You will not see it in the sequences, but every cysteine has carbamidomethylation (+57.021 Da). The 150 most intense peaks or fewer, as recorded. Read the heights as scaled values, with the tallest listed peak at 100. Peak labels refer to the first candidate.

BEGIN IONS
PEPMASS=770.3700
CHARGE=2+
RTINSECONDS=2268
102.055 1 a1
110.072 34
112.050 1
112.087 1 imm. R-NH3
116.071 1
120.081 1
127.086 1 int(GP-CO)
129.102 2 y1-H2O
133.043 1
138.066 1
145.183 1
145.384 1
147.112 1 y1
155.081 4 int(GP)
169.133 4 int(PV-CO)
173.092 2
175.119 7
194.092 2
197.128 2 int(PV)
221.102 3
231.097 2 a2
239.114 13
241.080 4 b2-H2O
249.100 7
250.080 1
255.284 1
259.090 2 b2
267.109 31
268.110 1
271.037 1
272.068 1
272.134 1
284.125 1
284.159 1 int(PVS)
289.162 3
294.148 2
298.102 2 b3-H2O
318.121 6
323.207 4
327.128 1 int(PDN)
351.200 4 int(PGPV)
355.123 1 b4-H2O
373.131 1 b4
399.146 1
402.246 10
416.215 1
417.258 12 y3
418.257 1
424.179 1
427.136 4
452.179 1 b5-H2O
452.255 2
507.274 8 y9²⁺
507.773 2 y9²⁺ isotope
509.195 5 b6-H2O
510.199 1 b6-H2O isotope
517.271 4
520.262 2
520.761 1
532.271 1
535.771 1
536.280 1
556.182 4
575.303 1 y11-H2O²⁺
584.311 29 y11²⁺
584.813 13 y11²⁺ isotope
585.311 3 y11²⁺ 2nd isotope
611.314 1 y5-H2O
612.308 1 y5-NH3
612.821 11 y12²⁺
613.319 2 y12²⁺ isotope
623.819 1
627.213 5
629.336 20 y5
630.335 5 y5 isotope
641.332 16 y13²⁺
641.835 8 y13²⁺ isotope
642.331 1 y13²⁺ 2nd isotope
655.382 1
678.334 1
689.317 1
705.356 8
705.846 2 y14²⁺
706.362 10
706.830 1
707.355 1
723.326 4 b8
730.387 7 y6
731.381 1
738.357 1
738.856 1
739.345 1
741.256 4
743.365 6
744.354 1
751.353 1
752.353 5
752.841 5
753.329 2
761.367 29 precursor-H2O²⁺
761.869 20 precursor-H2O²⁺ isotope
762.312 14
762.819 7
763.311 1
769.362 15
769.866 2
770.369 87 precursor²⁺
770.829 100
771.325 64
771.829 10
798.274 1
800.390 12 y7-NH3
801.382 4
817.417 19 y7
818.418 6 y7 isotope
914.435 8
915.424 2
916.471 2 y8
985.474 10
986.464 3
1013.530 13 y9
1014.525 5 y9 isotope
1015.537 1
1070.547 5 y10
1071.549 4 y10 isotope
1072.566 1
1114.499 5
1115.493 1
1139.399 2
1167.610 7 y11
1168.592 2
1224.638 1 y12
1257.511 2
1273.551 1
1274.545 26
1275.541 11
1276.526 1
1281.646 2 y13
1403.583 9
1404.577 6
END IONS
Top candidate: EEGGPGPVSTPDNRK (prob. 99%)
Mass error: -4.6 ppm; Intensity explained: 43%; Organism: Homo sapiens

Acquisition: The sample was taken from Homo sapiens. Sample conditions: material: cells; extract: HLA class I bound peptides (immunoprecipitation); fraction: SCX fraction 1. Precursors were fragmented using HCD.